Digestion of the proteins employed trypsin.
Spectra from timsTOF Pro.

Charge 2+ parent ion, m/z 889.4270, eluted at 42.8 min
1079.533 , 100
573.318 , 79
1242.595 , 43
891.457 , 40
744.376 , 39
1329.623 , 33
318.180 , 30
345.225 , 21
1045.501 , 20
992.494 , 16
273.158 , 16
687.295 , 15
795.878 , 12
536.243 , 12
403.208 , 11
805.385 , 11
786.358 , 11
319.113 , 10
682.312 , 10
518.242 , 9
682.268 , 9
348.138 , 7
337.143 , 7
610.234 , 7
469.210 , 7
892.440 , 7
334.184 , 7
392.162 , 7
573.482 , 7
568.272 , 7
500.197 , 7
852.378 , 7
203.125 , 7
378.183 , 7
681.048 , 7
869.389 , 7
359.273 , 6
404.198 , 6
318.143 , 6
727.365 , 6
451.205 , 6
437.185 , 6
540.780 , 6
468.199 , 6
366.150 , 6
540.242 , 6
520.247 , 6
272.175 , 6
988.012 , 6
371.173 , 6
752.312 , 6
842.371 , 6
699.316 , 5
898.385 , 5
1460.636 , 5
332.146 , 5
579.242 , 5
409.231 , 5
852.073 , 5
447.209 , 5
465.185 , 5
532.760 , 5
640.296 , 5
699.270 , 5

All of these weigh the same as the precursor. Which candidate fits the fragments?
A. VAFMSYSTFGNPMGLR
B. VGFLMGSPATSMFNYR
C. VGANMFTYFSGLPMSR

A, i.e. VAFMSYSTFGNPMGLR. Count of matched b and y ions: 11 for A, 0 for B and 0 for C.

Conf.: almost certain
Fragment assignments:
ion	m/z
y3	345.225
y5	573.318
y7	744.376
y8	891.457
y9	992.494
y10	1079.533
y11	1242.595
y12	1329.623
b3	318.180
b6	699.316
b7	786.358
y7-NH3	727.365
b5-H2O	518.242
b8-H2O	869.389
internal FMS-H2O	348.138
internal FMS	366.150
internal AFMS	437.185